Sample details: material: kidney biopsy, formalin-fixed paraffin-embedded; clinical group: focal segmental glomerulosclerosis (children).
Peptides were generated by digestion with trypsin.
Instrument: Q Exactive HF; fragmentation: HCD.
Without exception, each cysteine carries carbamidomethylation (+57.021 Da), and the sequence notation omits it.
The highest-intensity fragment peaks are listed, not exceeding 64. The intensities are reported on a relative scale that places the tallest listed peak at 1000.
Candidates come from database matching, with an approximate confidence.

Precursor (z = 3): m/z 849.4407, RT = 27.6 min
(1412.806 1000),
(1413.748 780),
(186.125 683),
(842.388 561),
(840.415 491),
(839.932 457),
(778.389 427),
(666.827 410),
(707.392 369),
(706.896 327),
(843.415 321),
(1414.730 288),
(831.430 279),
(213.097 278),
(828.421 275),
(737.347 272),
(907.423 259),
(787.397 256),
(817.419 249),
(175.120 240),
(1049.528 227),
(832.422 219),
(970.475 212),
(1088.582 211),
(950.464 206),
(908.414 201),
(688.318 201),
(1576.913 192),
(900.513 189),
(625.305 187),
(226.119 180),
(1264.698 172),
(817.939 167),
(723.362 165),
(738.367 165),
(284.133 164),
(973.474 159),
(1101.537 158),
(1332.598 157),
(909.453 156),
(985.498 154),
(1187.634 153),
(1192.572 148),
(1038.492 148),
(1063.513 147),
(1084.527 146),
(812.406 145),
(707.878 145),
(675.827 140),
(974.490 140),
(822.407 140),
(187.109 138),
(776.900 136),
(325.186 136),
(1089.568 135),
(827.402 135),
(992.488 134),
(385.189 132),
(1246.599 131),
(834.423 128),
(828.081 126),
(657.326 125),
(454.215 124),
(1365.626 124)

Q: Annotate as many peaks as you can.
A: 213.097: y2 +GH | 284.133: y3 +A | 385.189: y4 +T | 842.388: y8 | 970.475: y9 +K | 688.318: b6 | 787.397: b7 +V | 950.464: b8 +Y | 1063.513: b9 +L | 1192.572: b10 +E | 625.305: b11^2+ +G | 675.827: b12^2+ +T | 778.389: y8-CH4SO | 666.827: b12-H2O^2+ | 723.362: b13-H2O^2+ | 843.415: prec-H2O^3+

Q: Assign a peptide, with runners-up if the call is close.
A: ALNDHHVYLEGTLLKPNM[Oxidation]VTAGH [probable, 85%]; or ALNDHHVYLEGTLLKP[Oxidation]NMVTAGH [unlikely, 15%]